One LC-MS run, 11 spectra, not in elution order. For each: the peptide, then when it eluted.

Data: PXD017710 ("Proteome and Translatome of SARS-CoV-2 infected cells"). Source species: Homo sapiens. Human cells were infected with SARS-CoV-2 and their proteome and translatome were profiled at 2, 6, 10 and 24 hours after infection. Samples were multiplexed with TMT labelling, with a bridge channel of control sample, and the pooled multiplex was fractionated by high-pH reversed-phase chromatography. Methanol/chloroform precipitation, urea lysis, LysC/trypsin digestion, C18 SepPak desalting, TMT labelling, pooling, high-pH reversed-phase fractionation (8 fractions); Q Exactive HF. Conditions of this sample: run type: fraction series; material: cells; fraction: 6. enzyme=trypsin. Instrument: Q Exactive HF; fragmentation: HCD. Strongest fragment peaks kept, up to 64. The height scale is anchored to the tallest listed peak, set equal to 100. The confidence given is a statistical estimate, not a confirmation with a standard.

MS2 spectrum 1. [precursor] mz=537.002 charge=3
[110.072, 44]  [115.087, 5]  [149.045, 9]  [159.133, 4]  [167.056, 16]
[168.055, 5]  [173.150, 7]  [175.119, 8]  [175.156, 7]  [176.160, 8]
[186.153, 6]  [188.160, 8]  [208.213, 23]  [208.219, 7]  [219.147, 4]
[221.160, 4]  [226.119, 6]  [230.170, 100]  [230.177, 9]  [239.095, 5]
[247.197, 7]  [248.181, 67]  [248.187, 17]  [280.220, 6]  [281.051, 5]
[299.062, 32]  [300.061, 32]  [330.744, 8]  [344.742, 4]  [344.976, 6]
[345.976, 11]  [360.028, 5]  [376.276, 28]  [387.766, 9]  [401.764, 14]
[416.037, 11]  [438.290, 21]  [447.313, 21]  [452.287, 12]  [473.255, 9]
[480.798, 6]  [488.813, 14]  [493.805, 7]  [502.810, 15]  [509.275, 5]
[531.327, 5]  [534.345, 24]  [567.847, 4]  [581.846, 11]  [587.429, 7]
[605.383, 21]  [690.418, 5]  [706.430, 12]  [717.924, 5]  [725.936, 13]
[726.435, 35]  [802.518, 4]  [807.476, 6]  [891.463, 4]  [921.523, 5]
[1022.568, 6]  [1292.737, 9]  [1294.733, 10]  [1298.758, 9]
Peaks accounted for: 230.170 is cleaved tag; 344.742 is b2^2; 376.276 is y1; 401.764 is b3^2; 447.313 is y2; 452.287 is b4^2; 493.805 is b5-18^2; 502.810 is b5^2; 531.327 is p-17^3; 534.345 is y3; 581.846 is b7^2; 587.429 is b1; 605.383 is y4; 706.430 is y5; 802.518 is b3; 807.476 is y6; 921.523 is y7; 1022.568 is y8
First choice: [+229.1629]-K[+229.1629]TNTTASAK[+229.1629]
Confidence: 0.99
RT: 13.5 min

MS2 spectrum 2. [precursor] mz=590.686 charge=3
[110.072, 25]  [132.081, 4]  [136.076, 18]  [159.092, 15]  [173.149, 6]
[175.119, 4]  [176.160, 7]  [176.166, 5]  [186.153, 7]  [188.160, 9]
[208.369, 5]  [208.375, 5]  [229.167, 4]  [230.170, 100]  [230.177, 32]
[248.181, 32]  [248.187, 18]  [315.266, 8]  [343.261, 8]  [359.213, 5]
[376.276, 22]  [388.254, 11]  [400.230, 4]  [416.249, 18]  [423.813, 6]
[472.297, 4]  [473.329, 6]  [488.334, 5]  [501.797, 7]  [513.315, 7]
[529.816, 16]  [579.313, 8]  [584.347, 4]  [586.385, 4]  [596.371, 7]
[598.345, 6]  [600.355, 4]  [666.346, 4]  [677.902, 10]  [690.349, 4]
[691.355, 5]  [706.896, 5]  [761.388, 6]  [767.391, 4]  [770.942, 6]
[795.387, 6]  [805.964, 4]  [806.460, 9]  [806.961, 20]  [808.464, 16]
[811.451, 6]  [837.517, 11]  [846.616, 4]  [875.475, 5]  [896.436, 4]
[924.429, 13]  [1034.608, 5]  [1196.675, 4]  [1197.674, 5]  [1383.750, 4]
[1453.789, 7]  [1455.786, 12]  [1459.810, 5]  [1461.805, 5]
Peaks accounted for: 136.076 is immonium Y; 159.092 is immonium W; 230.170 is cleaved tag; 376.276 is y1; 388.254 is a1; 416.249 is b1; 423.813 is y3^2; 488.334 is y4^2; 579.313 is b2; 596.371 is y6^2; 666.346 is b3; 677.902 is y7^2; 767.391 is a4; 795.387 is b4; 846.616 is y3; 896.436 is a5; 924.429 is b5
First choice: [+229.1629]-WYSEELK[+229.1629]K[+229.1629]
Confidence: 0.99
RT: 65.8 min

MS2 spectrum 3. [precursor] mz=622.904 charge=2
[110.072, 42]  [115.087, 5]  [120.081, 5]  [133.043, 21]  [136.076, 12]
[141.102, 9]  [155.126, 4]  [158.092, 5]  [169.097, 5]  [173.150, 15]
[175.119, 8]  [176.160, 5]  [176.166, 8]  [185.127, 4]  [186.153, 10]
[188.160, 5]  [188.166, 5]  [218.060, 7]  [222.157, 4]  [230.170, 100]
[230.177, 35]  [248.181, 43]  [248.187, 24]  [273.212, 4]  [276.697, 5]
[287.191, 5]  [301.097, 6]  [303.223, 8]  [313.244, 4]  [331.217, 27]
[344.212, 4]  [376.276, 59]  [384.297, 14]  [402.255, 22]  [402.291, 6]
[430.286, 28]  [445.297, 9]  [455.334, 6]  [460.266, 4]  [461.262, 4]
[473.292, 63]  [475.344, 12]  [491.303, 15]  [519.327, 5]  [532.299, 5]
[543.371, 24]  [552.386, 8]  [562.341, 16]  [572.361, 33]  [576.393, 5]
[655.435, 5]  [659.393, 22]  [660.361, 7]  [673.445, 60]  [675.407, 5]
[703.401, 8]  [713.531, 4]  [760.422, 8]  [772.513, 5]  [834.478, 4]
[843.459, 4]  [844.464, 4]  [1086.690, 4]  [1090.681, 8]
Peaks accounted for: 230.170 is cleaved tag; 303.223 is a1; 331.217 is b1; 376.276 is y1; 402.255 is b2; 445.297 is a3; 473.292 is b3; 475.344 is y2; 572.361 is b4; 576.393 is y3; 655.435 is y4-18; 673.445 is y4; 772.513 is y5
First choice: [+229.1629]-TAAVPTVK[+229.1629]
Confidence: 0.99
RT: 44.8 min

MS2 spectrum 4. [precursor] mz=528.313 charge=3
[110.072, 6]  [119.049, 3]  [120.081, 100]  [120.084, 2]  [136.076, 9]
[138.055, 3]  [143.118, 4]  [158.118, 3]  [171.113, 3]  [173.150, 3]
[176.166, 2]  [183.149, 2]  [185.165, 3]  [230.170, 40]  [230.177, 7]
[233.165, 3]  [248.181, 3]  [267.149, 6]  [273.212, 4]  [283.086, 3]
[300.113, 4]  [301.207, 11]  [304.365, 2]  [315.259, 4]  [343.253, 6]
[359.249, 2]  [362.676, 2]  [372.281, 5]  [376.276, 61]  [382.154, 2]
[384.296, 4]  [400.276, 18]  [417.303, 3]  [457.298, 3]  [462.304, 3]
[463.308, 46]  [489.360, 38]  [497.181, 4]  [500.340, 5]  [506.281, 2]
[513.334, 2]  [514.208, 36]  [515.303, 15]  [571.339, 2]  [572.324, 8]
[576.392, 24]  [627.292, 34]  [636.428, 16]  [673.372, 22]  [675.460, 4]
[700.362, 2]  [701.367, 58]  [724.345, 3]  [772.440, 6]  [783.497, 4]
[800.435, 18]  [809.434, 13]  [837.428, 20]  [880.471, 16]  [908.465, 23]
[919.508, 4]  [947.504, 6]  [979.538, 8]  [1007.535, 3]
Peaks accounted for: 120.081 is immonium F; 230.170 is cleaved tag; 315.259 is a1; 343.253 is b1; 359.249 is y1-17; 372.281 is a2; 376.276 is y1; 400.276 is b2; 489.360 is y2; 515.303 is b3; 572.324 is b4; 636.428 is y3; 673.372 is a5; 701.367 is b5; 772.440 is a6; 783.497 is y4; 800.435 is b6; 919.508 is a7; 947.504 is b7
First choice: [+229.1629]-LGDGEVFFLK[+229.1629]
Confidence: 0.99
RT: 120.3 min

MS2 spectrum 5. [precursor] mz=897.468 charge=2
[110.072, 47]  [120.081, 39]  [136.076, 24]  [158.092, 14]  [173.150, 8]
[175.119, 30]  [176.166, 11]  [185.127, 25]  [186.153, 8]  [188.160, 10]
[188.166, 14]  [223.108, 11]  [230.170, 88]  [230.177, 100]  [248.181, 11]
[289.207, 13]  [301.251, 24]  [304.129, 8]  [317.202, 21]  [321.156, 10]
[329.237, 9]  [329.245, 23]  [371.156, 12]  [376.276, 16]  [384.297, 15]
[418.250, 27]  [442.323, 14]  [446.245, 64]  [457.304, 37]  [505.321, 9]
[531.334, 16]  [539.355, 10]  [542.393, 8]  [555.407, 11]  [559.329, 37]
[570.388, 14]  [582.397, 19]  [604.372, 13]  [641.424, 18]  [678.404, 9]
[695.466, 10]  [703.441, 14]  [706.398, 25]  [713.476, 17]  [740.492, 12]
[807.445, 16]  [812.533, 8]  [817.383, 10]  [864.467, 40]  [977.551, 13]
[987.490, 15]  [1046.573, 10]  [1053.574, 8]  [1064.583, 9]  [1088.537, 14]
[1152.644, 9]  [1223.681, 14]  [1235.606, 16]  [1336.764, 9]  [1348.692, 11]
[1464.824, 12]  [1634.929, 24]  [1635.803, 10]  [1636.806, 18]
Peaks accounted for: 120.081 is immonium F; 136.076 is immonium Y; 158.092 is y1-17; 175.119 is y1; 230.170 is cleaved tag; 289.207 is a1; 317.202 is b1; 321.156 is y2-17; 418.250 is a2; 446.245 is b2; 531.334 is a3; 559.329 is b3; 678.404 is a4; 706.398 is b4; 807.445 is b5; 817.383 is y7; 864.467 is b6; 977.551 is b7; 987.490 is y9; 1046.573 is b8-18; 1064.583 is b8; 1088.537 is y10; 1235.606 is y11; 1348.692 is y12
First choice: [+229.1629]-SELFTGISFSASYR
Confidence: 0.99
RT: 107.2 min

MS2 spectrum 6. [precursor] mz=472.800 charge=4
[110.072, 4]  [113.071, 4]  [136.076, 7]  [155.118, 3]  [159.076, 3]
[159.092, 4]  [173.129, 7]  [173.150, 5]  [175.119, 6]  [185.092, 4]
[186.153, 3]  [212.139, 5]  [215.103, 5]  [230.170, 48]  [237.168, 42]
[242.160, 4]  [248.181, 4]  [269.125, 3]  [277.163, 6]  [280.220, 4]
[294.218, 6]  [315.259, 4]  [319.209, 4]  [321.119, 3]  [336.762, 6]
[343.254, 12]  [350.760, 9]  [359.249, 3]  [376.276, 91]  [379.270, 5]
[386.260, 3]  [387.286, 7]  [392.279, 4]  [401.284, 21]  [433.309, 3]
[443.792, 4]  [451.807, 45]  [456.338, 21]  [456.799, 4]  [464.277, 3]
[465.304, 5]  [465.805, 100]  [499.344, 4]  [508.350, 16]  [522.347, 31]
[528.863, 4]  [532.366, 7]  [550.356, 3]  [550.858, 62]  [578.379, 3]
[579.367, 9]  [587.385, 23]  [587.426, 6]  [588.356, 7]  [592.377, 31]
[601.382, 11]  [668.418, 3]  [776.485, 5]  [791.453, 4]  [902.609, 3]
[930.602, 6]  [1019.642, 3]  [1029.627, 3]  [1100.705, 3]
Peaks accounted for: 159.076 is int. GT; 215.103 is int. VD; 230.170 is cleaved tag; 237.168 is y2^2; 294.218 is b1^2; 350.760 is b2^2; 359.249 is y1-17; 376.276 is y1; 392.279 is b3-18^2; 401.284 is b3^2; 456.799 is b4-18^2; 465.805 is b4^2; 522.347 is b5^2; 550.858 is b6^2; 587.426 is b1; 588.356 is y3; 592.377 is b7-18^2; 601.382 is b7^2; 902.609 is a4; 930.602 is b4; 1100.705 is b6
First choice: [+229.1629]-K[+229.1629]LTELGTVDPK[+229.1629]
Confidence: 0.99
RT: 67.3 min

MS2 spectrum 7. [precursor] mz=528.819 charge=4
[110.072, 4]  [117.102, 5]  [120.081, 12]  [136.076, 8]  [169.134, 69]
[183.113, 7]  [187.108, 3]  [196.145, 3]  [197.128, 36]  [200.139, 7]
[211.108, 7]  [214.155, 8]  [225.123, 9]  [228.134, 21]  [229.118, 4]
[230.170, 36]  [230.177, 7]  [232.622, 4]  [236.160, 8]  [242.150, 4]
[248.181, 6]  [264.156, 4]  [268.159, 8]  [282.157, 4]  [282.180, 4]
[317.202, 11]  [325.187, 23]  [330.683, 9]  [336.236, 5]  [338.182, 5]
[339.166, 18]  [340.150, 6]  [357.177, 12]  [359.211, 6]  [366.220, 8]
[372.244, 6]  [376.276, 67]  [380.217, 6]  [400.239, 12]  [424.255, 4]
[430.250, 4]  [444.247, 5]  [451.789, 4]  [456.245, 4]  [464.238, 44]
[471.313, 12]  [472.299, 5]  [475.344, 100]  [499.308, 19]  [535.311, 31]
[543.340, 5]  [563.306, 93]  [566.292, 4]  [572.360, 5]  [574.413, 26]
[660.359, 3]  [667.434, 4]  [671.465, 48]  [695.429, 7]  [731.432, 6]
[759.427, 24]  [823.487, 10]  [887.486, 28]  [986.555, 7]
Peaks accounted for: 169.134 is int. VP-28; 197.128 is int. VP; 200.139 is int. VQ-28; 214.155 is int. QL-28; 228.134 is int. VQ; 229.118 is int. LD; 230.170 is cleaved tag; 242.150 is int. QL; 317.202 is b1; 325.187 is int. PVQ; 336.236 is y4^2; 357.177 is int. QLD; 376.276 is y1; 400.239 is b2-64; 424.255 is int. VPVQ; 456.245 is int. VQLD; 464.238 is b2; 475.344 is y2; 499.308 is b3-64; 535.311 is a3; 563.306 is b3; 574.413 is y3; 660.359 is b4; 671.465 is y4; 695.429 is b5-64; 731.432 is a5; 759.427 is b5; 823.487 is b6-64; 887.486 is b6; 986.555 is b7
First choice: [+229.1629]-SM[+15.9949]VPVQVQLDVPVVK[+229.1629]
Confidence: 0.99
RT: 108.8 min

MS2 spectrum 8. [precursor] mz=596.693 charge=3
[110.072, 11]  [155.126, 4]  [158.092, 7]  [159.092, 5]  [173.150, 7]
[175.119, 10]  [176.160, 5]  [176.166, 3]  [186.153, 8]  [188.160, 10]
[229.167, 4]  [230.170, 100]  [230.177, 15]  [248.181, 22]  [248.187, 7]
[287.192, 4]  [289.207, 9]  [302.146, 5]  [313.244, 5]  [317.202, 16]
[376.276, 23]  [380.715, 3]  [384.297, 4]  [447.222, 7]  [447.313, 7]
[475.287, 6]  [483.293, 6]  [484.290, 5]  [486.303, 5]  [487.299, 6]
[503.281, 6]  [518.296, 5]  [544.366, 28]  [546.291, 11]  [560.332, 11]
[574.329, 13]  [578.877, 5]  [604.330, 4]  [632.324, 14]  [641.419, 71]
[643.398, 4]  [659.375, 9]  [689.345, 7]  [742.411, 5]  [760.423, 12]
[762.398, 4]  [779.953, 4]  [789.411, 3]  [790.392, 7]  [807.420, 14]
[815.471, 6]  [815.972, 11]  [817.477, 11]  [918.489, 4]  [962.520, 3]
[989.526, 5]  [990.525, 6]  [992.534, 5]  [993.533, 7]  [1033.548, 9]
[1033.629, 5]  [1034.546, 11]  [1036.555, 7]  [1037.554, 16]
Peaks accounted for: 159.092 is immonium W; 230.170 is cleaved tag; 289.207 is a1; 317.202 is b1; 376.276 is y1; 447.313 is y2; 475.287 is a2; 503.281 is b2; 544.366 is y3; 574.329 is b6^2; 578.877 is y7^2; 604.330 is a3; 632.324 is b3; 641.419 is y4; 643.398 is y8^2; 689.345 is b4; 762.398 is a5; 790.392 is b5
First choice: [+229.1629]-SWEGTK[+229.1629]PPAK[+229.1629]
Confidence: 0.99
RT: 43.0 min

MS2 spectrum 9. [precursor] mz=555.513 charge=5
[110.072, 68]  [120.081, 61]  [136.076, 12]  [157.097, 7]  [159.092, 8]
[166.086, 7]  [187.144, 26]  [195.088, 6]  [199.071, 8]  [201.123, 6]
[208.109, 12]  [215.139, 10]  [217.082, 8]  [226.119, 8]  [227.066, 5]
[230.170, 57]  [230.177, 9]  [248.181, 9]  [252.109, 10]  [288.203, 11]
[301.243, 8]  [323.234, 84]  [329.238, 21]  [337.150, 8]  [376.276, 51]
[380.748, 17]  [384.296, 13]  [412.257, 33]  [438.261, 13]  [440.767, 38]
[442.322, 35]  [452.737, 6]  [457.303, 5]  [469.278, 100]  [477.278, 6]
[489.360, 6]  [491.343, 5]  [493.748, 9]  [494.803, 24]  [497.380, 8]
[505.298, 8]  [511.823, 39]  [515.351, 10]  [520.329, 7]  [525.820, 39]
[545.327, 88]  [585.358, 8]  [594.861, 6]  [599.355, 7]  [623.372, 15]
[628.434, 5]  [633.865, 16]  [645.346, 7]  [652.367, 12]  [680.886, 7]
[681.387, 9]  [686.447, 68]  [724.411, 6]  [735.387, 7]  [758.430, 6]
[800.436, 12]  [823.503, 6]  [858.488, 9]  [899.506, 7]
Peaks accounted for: 110.072 is immonium H; 120.081 is immonium F; 157.097 is int. GV; 187.144 is int. TL-28; 195.088 is int. HG; 199.071 is int. SE-18; 201.123 is int. VT; 215.139 is int. TL; 217.082 is int. SE; 230.170 is cleaved tag; 252.109 is int. HGG; 301.243 is a1; 323.234 is y3^2; 329.238 is b1; 376.276 is y1; 380.748 is y4^2; 412.257 is b5^2; 438.261 is y5^2; 440.767 is b6^2; 442.322 is b2; 469.278 is b7^2; 494.803 is y6^2; 515.351 is y2-17; 525.820 is b8^2; 545.327 is y7^2; 594.861 is y8^2; 599.355 is b9^2; 623.372 is y9^2; 628.434 is y3-17; 633.865 is b10-18^2; 680.886 is y10^2; 681.387 is y10^2 iso1; 686.447 is b4; 823.503 is b5; 858.488 is y5-17
First choice: [+229.1629]-VLIMHGGLFSEDGVTLDDIRK[+229.1629]
Confidence: 0.99
RT: 114.5 min

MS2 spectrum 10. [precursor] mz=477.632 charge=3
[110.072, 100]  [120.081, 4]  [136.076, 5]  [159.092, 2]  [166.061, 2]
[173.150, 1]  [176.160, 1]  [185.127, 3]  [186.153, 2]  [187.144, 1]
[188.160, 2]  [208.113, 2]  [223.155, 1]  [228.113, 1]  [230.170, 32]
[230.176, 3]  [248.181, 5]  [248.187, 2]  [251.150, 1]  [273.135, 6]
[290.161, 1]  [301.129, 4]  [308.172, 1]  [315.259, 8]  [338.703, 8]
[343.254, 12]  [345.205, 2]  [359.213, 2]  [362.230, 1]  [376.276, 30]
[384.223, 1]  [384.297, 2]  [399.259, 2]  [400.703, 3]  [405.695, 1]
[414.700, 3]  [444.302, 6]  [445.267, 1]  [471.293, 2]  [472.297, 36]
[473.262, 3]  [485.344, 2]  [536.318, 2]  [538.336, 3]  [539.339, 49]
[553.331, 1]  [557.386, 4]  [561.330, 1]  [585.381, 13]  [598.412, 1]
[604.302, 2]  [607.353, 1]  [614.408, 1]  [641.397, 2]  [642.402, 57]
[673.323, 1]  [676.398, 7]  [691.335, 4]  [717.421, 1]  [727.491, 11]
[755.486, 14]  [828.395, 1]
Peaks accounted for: 110.072 is immonium H; 136.076 is immonium Y; 223.155 is int. LH-28; 230.170 is cleaved tag; 251.150 is int. LH; 273.135 is int. HY-28; 301.129 is int. HY; 308.172 is int. GLH; 315.259 is a1; 338.703 is y3^2; 343.254 is b1; 376.276 is y1; 444.302 is a2; 472.297 is b2; 539.339 is y2; 557.386 is a3; 585.381 is b3; 614.408 is a4; 642.402 is b4; 676.398 is y3; 727.491 is a5; 755.486 is b5
First choice: [+229.1629]-IEIGLHYK[+229.1629]
Confidence: 0.99
RT: 70.2 min

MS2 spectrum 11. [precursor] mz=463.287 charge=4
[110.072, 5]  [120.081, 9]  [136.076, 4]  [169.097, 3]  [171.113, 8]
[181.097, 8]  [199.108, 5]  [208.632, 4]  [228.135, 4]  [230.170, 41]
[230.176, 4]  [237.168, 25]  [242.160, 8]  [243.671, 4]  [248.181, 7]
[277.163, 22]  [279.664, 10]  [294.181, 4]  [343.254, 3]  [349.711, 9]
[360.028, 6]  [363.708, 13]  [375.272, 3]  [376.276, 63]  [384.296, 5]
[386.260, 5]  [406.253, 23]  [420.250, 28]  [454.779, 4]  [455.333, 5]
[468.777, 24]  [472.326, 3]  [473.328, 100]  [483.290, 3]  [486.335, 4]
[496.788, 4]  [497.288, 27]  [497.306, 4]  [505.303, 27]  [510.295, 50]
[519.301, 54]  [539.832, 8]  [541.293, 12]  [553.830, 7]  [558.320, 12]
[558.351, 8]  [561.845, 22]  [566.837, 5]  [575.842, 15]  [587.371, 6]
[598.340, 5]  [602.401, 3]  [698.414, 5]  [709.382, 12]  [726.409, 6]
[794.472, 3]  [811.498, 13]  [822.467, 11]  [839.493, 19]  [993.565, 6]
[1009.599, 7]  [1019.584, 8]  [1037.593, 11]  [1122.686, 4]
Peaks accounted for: 169.097 is int. PA; 171.113 is int. PT-28; 181.097 is int. PT-18; 199.108 is int. PT; 228.135 is int. LN; 230.170 is cleaved tag; 237.168 is y2^2; 279.664 is b3^2; 363.708 is b5^2; 376.276 is y1; 420.250 is b6^2; 468.777 is b7^2; 473.328 is y2; 510.295 is b8-18^2; 519.301 is b8^2; 541.293 is b3-17; 558.320 is b3; 566.837 is b9-18^2; 575.842 is b9^2; 587.371 is y3; 698.414 is a5; 709.382 is b5-17; 726.409 is b5; 811.498 is a6; 822.467 is b6-17; 839.493 is b6; 1009.599 is a8; 1019.584 is b8-18; 1037.593 is b8
First choice: [+229.1629]-GRDPALPTLLNPK[+229.1629]
Confidence: 0.99
RT: 76.0 min